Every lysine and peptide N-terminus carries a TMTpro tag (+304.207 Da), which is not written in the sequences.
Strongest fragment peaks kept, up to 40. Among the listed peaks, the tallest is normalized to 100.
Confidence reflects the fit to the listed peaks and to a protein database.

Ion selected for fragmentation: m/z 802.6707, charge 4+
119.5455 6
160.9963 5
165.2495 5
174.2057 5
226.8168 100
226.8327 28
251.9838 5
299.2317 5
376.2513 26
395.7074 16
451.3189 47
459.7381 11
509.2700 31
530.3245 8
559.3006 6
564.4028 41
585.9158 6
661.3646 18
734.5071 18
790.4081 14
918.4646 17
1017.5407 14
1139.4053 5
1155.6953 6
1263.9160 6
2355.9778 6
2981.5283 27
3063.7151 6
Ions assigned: {"y1": 451.3189, "y2": 564.4028, "y4": 734.5071, "b1": 376.2513, "b3": 530.3245, "b4": 661.3646, "b5": 790.4081, "b6": 918.4646, "b7": 1017.5407}
Likeliest peptide: APGMEQVVEQIMNADAQNDQGLLK
How sure: 0.90
Also possible: none close
Mods: only the fixed ones
Formula: C124[13C]14H229N33[15N]4O45S2
Mass error: -0.7 ppm
Cleavages seen: 9 of 23
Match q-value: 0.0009
Protein match: Uncharacterized protein (Bd2132, Q6ML85)
Stretches of unproven order: P2-G3, V8-Q20, G21-L22

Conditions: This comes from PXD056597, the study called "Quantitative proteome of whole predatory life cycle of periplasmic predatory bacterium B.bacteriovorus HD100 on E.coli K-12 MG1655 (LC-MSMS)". Species of origin: Bdellovibrio bacteriovorus HD100. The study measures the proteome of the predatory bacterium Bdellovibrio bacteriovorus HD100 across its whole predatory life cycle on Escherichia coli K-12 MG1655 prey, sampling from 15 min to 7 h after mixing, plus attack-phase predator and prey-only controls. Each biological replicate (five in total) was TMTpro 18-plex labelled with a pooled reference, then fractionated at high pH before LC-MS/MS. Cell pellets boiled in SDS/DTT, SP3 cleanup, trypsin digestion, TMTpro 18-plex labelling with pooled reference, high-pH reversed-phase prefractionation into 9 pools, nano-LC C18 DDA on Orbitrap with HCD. Sample conditions: strain: HD100 and K-12 MG1655; material: cell pellet; genotype: wild type; medium: Ca/HEPES buffer. The proteins were cleaved with trypsin. Note that the instrument was Orbitrap Fusion Lumos.